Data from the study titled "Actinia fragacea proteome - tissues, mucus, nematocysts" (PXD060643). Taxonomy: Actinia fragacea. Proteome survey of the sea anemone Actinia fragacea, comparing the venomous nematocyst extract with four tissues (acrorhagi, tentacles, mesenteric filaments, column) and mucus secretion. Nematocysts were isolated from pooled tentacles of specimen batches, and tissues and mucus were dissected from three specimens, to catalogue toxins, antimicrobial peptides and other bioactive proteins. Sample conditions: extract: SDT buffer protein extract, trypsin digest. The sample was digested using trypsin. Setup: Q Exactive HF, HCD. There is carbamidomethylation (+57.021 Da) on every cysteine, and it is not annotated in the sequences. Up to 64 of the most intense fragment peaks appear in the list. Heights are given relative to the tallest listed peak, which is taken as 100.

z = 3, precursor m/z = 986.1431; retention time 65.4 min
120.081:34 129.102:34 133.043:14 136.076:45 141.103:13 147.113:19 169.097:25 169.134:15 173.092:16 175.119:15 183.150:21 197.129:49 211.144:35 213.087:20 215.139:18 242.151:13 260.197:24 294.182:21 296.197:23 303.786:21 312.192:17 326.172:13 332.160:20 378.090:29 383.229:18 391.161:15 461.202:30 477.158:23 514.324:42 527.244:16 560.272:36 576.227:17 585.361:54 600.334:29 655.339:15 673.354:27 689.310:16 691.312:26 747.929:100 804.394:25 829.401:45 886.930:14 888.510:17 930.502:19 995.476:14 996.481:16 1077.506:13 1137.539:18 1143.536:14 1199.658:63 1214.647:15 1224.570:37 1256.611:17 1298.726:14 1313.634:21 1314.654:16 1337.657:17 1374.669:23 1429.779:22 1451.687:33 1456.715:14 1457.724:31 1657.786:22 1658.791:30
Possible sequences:
* IPAYEVMYFANPDACGNLCGKPVEIK	90%
Monoisotopic mass: 2955.3969 Da
Mass error: +3.6 ppm
Explained intensity: 40%
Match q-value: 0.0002
Source protein: Myoferlin-like isoform X1 (LOC116291256, A0A6P8HCV5)
Assigned peaks:
120.081 34 immonium F
129.102 34 y1-H2O
133.043 14 immonium C(cam)
136.076 45 immonium Y
141.103 13 ?
147.113 19 y1
169.097 25 ?
169.134 15 ?
173.092 16 ?
175.119 15 ?
183.150 21 a2
197.129 49 ?
211.144 35 b2
213.087 20 ?
215.139 18 ?
242.151 13 ?
260.197 24 y2
294.182 21 ?
296.197 23 ?
303.786 21 ?
312.192 17 ?
326.172 13 int(PVE)
332.160 20 int(PAY)
378.090 29 ?
383.229 18 ?
391.161 15 ?
461.202 30 int(PAYE)
477.158 23 ?
514.324 42 ?
527.244 16 ?
560.272 36 int(PAYEV)
576.227 17 ?
585.361 54 y5
600.334 29 ?
655.339 15 b6-H2O
673.354 27 b6
689.310 16 ?
691.312 26 int(PAYEVM)
747.929 100 ?
804.394 25 b7
829.401 45 y15 2+
886.930 14 ?
888.510 17 ?
930.502 19 y8
995.476 14 y18 2+
996.481 16 ?
1077.506 13 ?
1137.539 18 ?
1143.536 14 ?
1199.658 63 ?
1214.647 15 y11
1224.570 37 ?
1256.611 17 ?
1298.726 14 ?
1313.634 21 ?
1314.654 16 ?
1337.657 17 ?
1374.669 23 y12
1429.779 22 ?
1451.687 33 ?
1456.715 14 ?
1457.724 31 ?
1657.786 22 y15
1658.791 30 y15 M+1